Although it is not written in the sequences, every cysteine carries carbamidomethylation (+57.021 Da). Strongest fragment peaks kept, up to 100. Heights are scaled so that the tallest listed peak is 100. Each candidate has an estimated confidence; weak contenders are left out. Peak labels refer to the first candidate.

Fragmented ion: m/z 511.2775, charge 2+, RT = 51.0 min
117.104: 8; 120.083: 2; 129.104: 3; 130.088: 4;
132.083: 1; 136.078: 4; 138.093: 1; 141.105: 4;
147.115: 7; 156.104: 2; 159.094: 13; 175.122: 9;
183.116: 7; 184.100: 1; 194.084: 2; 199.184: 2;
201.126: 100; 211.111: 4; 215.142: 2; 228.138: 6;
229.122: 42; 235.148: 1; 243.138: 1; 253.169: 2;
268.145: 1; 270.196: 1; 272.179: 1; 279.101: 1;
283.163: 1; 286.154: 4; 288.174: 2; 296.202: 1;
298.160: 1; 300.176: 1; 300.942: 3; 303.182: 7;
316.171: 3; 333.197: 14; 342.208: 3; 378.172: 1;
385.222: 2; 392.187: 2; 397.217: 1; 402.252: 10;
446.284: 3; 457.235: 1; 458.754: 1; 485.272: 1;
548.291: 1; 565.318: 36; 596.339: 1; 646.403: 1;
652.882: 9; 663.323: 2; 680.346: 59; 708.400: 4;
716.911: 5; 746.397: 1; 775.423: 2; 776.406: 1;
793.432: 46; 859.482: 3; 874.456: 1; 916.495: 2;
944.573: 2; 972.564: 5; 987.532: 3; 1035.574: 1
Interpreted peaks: [(175.122, "y1"), (303.182, "y2"), (402.252, "y3"), (565.318, "y4"), (283.163, "y4²⁺"), (680.346, "y5"), (793.432, "y6"), (397.217, "y6²⁺"), (229.122, "b2"), (342.208, "b3"), (457.235, "b4"), (286.154, "y2-NH3"), (385.222, "y3-NH3"), (548.291, "y4-NH3"), (663.323, "y5-NH3"), (775.423, "y6-H2O"), (776.406, "y6-NH3"), (211.111, "b2-H2O"), (201.126, "a2"), (228.138, "VQ internal"), (279.101, "DY internal"), (378.172, "DYV internal"), (392.187, "LDY internal"), (136.078, "imm Y")]
Match: DLLDYVQR
Certainty: 0.99
Competing matches: n/a
Elemental formula: C45H72N12O15; Monoisotopic mass: 1020.5240 Da; Matched intensity: 72%; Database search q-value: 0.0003; Taxon: Brochothrix thermosphacta; Residues whose order the peaks leave open: D1-L2

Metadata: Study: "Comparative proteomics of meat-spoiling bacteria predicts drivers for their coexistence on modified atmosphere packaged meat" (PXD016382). Sample conditions: material: bacterial cells; medium: meat simulation medium; time: exponential growth phase. Digestion enzyme: trypsin. Precursors were fragmented using HCD; instrument: Q Exactive HF-X.